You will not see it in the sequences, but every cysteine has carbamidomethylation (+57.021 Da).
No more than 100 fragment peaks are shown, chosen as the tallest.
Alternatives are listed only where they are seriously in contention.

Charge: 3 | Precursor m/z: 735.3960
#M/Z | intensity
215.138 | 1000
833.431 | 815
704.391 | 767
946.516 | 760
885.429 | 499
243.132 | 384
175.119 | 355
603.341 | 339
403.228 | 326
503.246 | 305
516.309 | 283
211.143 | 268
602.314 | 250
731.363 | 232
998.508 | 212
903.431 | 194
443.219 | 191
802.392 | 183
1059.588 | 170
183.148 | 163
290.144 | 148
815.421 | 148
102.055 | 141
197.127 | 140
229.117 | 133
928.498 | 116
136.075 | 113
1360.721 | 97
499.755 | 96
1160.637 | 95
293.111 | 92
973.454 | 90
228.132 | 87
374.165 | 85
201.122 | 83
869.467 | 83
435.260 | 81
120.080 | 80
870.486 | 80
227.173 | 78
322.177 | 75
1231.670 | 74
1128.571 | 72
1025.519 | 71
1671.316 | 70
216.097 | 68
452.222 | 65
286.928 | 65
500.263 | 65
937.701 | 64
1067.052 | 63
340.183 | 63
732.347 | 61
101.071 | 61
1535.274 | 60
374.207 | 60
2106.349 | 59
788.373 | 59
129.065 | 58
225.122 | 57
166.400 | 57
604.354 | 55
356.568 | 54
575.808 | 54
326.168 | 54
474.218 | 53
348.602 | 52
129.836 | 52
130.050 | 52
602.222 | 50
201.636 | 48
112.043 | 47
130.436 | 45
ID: EIPLYEVEATILETSILDR
Match confidence: almost certain, 99%
Also possible: none in contention
Mods: none; Elemental formula: C99H162N22O34; Monoisotopic mass: 2203.1624 Da; From protein: DUF7906 domain-containing protein (AXG93_745s1040, A0A176VSH4); Protein's organism: Marchantia polymorpha; Precursor neutral mass: 2203.166 Da; Stretches of unproven order: E1-I2, L4-V7
Assignments: a2 at 215.138, y7 at 833.431, y6 at 704.391, y8 at 946.516, b2 at 243.132, y1 at 175.119, y5 at 603.341, y3 at 403.228, int(PLYE) at 503.246, y4 at 516.309, int(IP) at 211.143, int(PLYEV) at 602.314, y9 at 1059.588, int(IP-CO) at 183.148, y2 at 290.144, y7-H2O at 815.421, a1 at 102.055, int(EV) at 229.117, y8-H2O at 928.498, imm. Y at 136.075, y12 at 1360.721, y10 at 1160.637, int(YE) at 293.111, int(SI) at 201.122, b4-H2O at 435.260, int(IL) at 227.173, b3-H2O at 322.177, y11 at 1231.670, b3 at 340.183, int(PLY) at 374.207, b2-H2O at 225.122

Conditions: Sample from Marchantia polymorpha. Conditions of this sample: run type: fraction series; material: thallus with rhizoids; pooled conditions: Tak-1, Tak-2, Mpfer-1, Mpmri-1; extract: strong cation exchange fractionation; fraction: SCX fraction 8. Proteins were digested with trypsin. How were the spectra acquired? On Q Exactive Plus, using HCD.